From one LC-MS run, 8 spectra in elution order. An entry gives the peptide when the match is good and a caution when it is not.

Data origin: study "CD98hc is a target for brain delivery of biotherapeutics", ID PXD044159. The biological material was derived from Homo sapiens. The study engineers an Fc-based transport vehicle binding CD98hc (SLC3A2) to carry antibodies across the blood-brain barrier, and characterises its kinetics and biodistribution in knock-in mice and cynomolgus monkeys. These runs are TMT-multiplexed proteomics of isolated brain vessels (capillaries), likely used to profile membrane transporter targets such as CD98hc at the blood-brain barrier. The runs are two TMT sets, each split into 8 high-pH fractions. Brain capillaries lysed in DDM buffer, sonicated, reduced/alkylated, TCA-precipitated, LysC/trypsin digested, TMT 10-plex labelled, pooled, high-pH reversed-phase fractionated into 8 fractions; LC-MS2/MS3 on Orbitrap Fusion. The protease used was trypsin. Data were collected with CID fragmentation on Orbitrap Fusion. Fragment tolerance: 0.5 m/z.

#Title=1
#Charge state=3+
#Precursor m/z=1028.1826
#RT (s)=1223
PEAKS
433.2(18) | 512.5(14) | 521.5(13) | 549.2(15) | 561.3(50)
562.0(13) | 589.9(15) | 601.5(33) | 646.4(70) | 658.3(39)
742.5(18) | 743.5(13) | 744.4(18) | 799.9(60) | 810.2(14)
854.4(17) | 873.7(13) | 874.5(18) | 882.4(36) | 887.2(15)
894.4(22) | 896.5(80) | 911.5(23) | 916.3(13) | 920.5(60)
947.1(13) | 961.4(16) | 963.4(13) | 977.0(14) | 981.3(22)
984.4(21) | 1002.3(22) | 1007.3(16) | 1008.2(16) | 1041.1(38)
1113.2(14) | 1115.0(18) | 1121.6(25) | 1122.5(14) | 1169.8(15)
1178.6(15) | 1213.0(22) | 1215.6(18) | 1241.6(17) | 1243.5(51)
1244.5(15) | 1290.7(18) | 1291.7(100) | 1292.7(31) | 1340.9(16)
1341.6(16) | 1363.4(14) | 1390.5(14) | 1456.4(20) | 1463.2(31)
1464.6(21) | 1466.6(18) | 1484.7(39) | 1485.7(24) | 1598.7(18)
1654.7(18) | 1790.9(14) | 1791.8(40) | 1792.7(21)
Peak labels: y2 = 433.2, y4 = 601.5, y5 = 658.3, y7 = 854.4, y8 = 911.5, y10 = 1121.6, y10(2+) = 561.3, y11 = 1178.6, y11(2+) = 589.9, y12 = 1291.7, y12(2+) = 646.4, y15 = 1598.7, y15(2+) = 799.9, y18(2+) = 920.5, y21(2+) = 1041.1, y23(2+) = 1113.2, y27(2+) = 1341.6, b5 = 744.4, b8 = 1002.3, b11 = 1243.5, b14 = 1484.7, b16 = 1654.7, b17 = 1791.8, b17(2+) = 896.5, b19(2+) = 981.3, b22(2+) = 1115.0, b24(2+) = 1213.0, b25(2+) = 1241.6, b14-H2O = 1466.6, y27(3+) or y8-NH3 = 894.4, b8-H2O or y20(2+) = 984.4, y10 isotope = 1122.5, b11 isotope = 1244.5, y12 isotope = 1292.7, b17 isotope = 1792.7
Potential peptides:
#1 (tmt)-GDRGENGSP(ox)GAP(ox)GAP(ox)GHP(ox)GPP(ox)GPVGPAGK(tmt)	65%
#2 (tmt)-GDRGENGSP(ox)GAP(ox)GAP(ox)GHP(ox)GP(ox)PGPVGPAGK(tmt)	10%

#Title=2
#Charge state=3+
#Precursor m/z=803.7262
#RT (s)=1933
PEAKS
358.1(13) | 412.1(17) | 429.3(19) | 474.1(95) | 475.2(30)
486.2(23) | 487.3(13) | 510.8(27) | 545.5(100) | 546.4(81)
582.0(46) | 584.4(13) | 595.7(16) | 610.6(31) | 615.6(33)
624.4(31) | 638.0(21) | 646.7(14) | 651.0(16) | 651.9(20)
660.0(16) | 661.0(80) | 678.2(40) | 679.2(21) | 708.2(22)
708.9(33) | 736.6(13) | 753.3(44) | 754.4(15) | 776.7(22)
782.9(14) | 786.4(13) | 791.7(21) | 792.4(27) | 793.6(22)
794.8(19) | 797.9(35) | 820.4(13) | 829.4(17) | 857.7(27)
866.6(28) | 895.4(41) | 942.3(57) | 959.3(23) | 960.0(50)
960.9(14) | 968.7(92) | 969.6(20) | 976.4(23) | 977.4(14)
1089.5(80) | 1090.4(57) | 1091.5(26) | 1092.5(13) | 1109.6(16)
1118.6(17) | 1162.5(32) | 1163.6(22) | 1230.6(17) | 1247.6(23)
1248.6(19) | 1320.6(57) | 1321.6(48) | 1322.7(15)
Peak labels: y4 = 474.1, y6 = 678.2, y9 = 976.4, y10 = 1089.5, y11(2+) = 595.7, y12 = 1247.6, y12(2+) = 624.4, y13(2+) = 660.0, b2 = 358.1, b3 = 429.3, b4 = 486.2, b7 = 753.3, b12 = 1162.5, b12(2+) = 582.0, b13(2+) = 610.6, b14 = 1320.6, b14(2+) = 661.0, b18(2+) = 866.6, b19(2+) = 895.4, b20(2+) = 968.7, b14-H2O(2+) = 651.9, y9-NH3 or b20-H2O(2+) = 959.3, prec-H2O(3+) = 797.9, y4 isotope = 475.2, y6 isotope = 679.2, b7 isotope = 754.4, y9 isotope = 977.4, y10 isotope = 1090.4, b12 isotope = 1163.6, y12 isotope = 1248.6, b14 isotope = 1321.6
Potential peptides:
#1 (tmt)-GAAGPP(ox)GPP(ox)GAAGTP(ox)GLQGM(ox)P(ox)GER	65%

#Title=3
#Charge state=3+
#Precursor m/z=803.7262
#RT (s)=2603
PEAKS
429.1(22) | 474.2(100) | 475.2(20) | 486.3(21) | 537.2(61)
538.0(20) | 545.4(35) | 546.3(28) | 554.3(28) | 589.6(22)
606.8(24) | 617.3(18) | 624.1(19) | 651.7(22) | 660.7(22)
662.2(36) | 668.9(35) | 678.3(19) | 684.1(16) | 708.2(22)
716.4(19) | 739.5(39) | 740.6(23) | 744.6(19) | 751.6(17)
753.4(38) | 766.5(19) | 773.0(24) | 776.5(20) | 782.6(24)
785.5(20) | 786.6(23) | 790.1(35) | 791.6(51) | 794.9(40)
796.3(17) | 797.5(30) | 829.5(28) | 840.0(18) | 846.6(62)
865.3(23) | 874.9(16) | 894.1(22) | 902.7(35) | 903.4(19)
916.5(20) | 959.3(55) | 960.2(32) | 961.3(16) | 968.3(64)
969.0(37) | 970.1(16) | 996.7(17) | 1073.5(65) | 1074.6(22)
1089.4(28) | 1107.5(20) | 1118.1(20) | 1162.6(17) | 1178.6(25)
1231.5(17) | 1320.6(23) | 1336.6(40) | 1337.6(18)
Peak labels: y4 = 474.2, y6 = 662.2, y8 = 903.4, y10 = 1073.5, y10(2+) = 537.2, y12 = 1231.5, y13(2+) = 651.7, b3 = 429.1, b4 = 486.3, b7 = 753.4, b11 = 1107.5, b12 = 1178.6, b14 = 1336.6, b14(2+) = 668.9, b18(2+) = 874.9, b19(2+) = 902.7, b20(2+) = 968.3, b23(2+) = 1118.1, b19-H2O(2+) = 894.1, b6-H2O or y14-H2O(2+) = 678.3, y4 isotope = 475.2, y10 isotope = 1074.6, b14 isotope = 1337.6
Potential peptides:
#1 (tmt)-GAAGPP(ox)GP(ox)P(ox)GAAGTP(ox)GLQGMP(ox)GER	30%

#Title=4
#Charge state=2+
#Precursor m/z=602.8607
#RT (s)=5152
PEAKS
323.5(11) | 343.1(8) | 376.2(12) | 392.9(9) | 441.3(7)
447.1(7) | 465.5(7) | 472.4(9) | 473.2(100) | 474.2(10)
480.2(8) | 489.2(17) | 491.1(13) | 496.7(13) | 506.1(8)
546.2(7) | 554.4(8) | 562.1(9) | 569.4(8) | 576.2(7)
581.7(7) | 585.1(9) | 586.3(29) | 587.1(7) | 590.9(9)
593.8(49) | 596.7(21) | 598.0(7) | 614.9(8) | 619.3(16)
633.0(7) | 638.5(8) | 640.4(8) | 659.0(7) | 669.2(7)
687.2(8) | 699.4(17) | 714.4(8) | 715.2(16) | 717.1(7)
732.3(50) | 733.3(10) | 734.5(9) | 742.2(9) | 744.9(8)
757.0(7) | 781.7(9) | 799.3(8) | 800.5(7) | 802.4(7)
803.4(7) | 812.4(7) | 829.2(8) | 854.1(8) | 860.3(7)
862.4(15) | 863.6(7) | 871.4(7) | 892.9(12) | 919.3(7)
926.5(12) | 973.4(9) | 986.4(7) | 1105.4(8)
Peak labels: y1 = 376.2, y2 = 473.2, y3 = 586.3, y4 = 699.4, y5 = 862.4, b3 = 343.1, b4 = 506.1, b5 = 619.3, b6 = 732.3, b7 = 829.2, b4-NH3 = 489.2, b6-H2O = 714.4, b6-NH3 = 715.2, b7-NH3 = 812.4, prec-H2O(2+) = 593.8, y2 isotope = 474.2, y3 isotope = 587.1, b6 isotope = 733.3, y5 isotope = 863.6
Potential peptides:
#1 QDVYLLPK(tmt)	98%
Modified residues: a TMT 6/10/11-plex tag on K8 | Mass error: +0.2 ppm | Cleavages seen: 5 of 7

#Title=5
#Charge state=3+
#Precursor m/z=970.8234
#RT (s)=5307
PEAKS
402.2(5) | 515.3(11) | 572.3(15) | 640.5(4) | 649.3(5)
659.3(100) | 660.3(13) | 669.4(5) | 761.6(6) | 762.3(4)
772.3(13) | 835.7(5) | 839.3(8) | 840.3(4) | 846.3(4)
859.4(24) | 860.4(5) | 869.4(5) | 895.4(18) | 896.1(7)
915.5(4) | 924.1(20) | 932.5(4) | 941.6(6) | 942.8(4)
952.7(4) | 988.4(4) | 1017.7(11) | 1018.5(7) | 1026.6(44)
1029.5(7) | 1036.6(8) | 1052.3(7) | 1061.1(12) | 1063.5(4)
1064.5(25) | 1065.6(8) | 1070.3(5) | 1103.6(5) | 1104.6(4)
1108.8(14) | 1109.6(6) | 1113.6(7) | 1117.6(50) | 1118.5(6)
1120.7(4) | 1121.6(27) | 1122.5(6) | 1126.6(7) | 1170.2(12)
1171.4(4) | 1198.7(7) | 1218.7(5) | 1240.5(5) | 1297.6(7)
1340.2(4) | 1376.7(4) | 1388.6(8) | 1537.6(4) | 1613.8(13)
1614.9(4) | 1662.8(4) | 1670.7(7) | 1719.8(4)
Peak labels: y6 = 659.3, y7 = 772.3, y8 = 859.4, y10 = 1029.5, y12 = 1240.5, y13 = 1297.6, y13(2+) = 649.3, y18(2+) = 895.4, y19(2+) = 924.1, y24(2+) = 1170.2, y25(2+) = 1198.7, b2 = 402.2, b3 = 515.3, b4 = 572.3, b5 = 669.4, b7 = 839.3, b9 = 1064.5, b10 = 1121.6, b11 = 1218.7, b13 = 1388.6, b15 = 1613.8, b16 = 1670.7, b18(2+) = 941.6, b20(2+) = 1026.6, b26(2+) = 1340.2, b18-H2O(2+) = 932.5, b20-H2O(2+) = 1017.7, b21-H2O(2+) = 1061.1, b22-H2O(2+) = 1117.6, y6 isotope = 660.3, b7 isotope = 840.3, y8 isotope = 860.4, b9 isotope = 1065.6, b10 isotope = 1122.5, b15 isotope = 1614.9
Potential peptides:
#1 (tmt)-GDIGPP(ox)GPQGPP(ox)GPQGPNGLSIP(ox)GEQGR	65%

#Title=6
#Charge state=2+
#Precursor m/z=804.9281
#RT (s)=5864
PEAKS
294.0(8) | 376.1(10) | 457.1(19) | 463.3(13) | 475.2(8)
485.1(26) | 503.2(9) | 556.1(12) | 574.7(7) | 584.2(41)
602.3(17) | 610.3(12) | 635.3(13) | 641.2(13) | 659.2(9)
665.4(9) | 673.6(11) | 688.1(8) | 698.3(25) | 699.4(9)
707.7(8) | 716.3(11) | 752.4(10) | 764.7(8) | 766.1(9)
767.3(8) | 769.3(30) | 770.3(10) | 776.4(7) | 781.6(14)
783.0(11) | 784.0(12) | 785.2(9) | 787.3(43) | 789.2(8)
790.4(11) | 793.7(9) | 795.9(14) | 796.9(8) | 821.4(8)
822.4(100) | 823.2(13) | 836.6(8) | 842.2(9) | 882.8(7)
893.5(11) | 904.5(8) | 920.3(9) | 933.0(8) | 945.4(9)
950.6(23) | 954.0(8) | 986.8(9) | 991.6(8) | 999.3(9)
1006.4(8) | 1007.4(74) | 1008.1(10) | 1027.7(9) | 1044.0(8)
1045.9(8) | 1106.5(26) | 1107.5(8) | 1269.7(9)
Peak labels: y1 = 376.1, y2 = 463.3, y3 = 610.3, y5 = 822.4, y6 = 893.5, y7 = 950.6, y8 = 1007.4, y9 = 1106.5, y10 = 1269.7, y10(2+) = 635.3, b4 = 503.2, b5 = 602.3, b6 = 659.2, b7 = 716.3, b8 = 787.3, b10 = 999.3, b4-H2O = 485.1, b5-H2O = 584.2, b6-H2O = 641.2, b7-H2O = 698.3, b8-H2O = 769.3, a4 = 475.2, prec-H2O(2+) = 795.9, b7-H2O isotope = 699.4, b8-H2O isotope = 770.3, y5 isotope = 823.2, y9 isotope = 1107.5
Potential peptides:
#1 EPLYVGGAPDFSK(tmt)	99%
Modified residues: a TMT 6/10/11-plex tag on K13 | Mass error: +1.1 ppm | Cleavages seen: 9 of 12

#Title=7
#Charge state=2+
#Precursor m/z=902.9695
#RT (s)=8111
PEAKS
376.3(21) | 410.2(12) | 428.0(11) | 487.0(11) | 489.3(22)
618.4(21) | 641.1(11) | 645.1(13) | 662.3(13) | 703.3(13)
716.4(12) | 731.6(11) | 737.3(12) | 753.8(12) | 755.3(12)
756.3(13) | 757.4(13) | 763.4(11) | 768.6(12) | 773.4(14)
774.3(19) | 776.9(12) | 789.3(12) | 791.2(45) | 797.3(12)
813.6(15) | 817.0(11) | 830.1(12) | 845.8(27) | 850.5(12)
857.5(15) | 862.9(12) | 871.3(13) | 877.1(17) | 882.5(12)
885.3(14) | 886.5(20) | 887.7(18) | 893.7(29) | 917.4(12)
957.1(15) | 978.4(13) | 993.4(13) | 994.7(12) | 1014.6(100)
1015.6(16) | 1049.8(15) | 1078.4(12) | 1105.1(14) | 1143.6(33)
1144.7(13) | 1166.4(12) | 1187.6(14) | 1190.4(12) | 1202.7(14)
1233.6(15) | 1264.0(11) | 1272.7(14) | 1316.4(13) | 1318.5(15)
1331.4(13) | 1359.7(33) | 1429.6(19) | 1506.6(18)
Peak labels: y1 = 376.3, y2 = 489.3, y3 = 618.4, y5 = 917.4, y6 = 1014.6, y7 = 1143.6, y8 = 1272.7, y9 = 1359.7, y10 = 1506.6, y10(2+) = 753.8, y11(2+) = 797.3, b6 = 662.3, b7 = 791.2, b10 = 1187.6, b11 = 1316.4, b12 = 1429.6, b6-NH3 = 645.1, b7-NH3 = 774.3, b8-NH3 = 871.3, y6 isotope = 1015.6, y7 isotope = 1144.7
Potential peptides:
#1 NPSFSEEPWLEIK(tmt)	99%
Modified residues: a TMT 6/10/11-plex tag on K13 | Mass error: -0.1 ppm | Cleavages seen: 10 of 12

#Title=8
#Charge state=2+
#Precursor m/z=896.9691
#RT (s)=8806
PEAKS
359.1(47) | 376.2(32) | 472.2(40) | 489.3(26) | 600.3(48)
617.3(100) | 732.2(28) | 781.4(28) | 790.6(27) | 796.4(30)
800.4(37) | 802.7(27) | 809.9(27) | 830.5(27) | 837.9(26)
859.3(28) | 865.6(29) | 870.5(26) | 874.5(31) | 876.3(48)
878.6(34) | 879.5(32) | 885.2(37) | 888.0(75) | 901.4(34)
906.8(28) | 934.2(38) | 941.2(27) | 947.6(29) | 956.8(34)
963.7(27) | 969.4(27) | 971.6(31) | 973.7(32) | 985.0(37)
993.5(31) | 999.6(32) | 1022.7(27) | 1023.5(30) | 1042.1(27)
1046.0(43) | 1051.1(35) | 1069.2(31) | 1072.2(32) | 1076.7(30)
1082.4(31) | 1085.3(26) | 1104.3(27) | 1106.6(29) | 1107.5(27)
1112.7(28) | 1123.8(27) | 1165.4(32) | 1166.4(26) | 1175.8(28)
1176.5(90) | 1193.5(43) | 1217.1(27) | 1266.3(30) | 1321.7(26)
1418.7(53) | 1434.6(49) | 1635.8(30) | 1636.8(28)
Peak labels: y5 = 617.3, y6 = 732.2, y8 = 993.5, y9 = 1106.6, y10 = 1193.5, y11 = 1321.7, y12 = 1434.6, b1 = 359.1, b2 = 472.2, b3 = 600.3, b5 = 800.4, b6 = 901.4, b8 = 1176.5, b10 = 1418.7, prec-H2O(2+) = 888.0
Potential peptides:
#1 (tmt)-Q(deam)LQSLTC(cam)DLESLR	99%
Modified residues: a TMT 6/10/11-plex tag on the N-terminus, deamidation on Q1 and carbamidomethylation on C7 | Mass error: -0.2 ppm | Cleavages seen: 9 of 12